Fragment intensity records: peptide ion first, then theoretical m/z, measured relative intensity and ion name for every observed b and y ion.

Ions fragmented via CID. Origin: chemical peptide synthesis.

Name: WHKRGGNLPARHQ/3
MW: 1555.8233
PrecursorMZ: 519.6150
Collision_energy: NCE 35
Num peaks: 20
284.14 3 y2
304.67 23 y5²⁺
324.15 29 b2
361.70 2 b6²⁺
418.23 5 y7²⁺
440.24 2 y3
446.74 1 y8²⁺
452.24 4 b3
475.26 40 b8²⁺
511.27 6 y4
553.30 9 y10²⁺
608.33 84 y5
617.35 100 y11²⁺
637.35 14 b11²⁺
685.88 30 y12²⁺
705.88 37 b12²⁺
721.41 3 y6
722.38 2 b6
836.43 2 b7
949.50 6 y9

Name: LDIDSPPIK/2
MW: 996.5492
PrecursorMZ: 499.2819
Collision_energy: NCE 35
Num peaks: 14
147.11 3 y1
229.12 43 b2
342.20 13 b3
357.25 2 y3
385.23 25 y7²⁺
442.74 1 y8²⁺
454.30 29 y4
457.23 18 b4
541.33 39 y5
544.26 12 b5
656.36 72 y6
769.45 100 y7
851.45 16 b8
884.47 15 y8

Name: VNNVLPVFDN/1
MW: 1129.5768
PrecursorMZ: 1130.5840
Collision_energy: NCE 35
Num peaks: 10
395.16 4 y3
540.31 6 b5
591.28 100 y5
637.37 2 b6
704.36 28 y6
736.44 17 b7
803.43 2 y7
883.50 11 b8
917.47 5 y8
998.53 15 b9